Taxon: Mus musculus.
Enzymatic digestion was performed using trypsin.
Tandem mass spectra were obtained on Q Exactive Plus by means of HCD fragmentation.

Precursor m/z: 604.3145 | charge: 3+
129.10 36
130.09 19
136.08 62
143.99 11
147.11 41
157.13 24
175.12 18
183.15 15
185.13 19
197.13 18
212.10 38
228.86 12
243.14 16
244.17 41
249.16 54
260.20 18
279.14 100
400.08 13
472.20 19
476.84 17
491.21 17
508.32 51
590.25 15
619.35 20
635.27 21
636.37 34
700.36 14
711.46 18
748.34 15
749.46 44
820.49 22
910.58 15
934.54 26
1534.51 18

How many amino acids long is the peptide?
Length: 16 residues.

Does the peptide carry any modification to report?
No reportable modification.

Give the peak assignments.
147.11 is y(1)+ +K, 260.20 is y(2)+ +I, 508.32 is y(4)+ +TF, 636.37 is y(5)+ +Q, 749.46 is y(6)+ +L, 820.49 is y(7)+ +A, 934.54 is y(8)+ +N, 635.27 is b(6)+, 129.10 is y(1)-H2O+, 130.09 is y(1)-NH3+, 619.35 is y(5)-NH3+, 249.16 is a(2)+, 157.13 is int AL-CO, 185.13 is int AL, 243.14 is int LE, 136.08 is Imm-Y

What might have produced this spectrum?
1. LYGDDALENALQTFIK, probability 99%

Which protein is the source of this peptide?
Exportin-7 (Xpo7, Q9EPK7), residues 855 to 870.